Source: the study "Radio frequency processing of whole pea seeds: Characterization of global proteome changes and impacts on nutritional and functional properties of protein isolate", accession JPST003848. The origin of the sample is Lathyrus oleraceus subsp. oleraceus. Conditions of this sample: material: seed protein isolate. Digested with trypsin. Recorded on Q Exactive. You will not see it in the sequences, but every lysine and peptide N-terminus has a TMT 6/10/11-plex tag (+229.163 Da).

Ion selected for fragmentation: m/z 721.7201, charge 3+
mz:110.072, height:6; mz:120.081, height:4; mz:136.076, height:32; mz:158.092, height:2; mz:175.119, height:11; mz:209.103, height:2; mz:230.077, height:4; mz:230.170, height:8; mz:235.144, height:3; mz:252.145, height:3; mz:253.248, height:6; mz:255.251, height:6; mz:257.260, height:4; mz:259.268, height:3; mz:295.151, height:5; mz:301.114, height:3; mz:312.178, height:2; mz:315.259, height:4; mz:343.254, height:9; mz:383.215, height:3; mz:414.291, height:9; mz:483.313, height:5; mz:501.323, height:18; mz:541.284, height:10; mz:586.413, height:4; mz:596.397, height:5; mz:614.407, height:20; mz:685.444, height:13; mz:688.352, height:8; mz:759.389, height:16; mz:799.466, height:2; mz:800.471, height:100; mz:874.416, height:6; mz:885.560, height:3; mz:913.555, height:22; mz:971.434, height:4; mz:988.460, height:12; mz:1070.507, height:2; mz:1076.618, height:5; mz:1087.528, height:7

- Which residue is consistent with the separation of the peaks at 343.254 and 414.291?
  Observed difference: 71.037. Matching residue: alanine (A). Residue mass: 71.037.

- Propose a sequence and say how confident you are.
  * LASLADLYVNDAFGTAHR | 0.99

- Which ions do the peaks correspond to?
  110.07: imm(H), 120.08: imm(F), 136.08: imm(Y), 158.09: y1-17, 175.12: y1, 209.10: internal AH, 230.08: internal ND, 230.17: tag ion, 295.15: y2-17, 301.11: internal NDA, 312.18: y2, 315.26: a1, 343.25: b1, 383.22: y3, 414.29: b2, 483.31: b3-18, 501.32: b3, 541.28: y5, 586.41: a4, 596.40: b4-18, 614.41: b4, 685.44: b5, 688.35: y6, 759.39: y7, 800.47: b6, 874.42: y8, 885.56: a7, 913.56: b7, 971.43: y9-17, 988.46: y9, 1070.51: y10-17, 1076.62: b8, 1087.53: y10

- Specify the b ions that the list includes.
  b1, b2, b3, b4, b5, b6, b7 and b8.

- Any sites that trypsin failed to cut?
  There are none.

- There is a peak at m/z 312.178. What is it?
  The identity of the m/z 312.178 peak is y2: the last 2 residues (HR), charge 1+.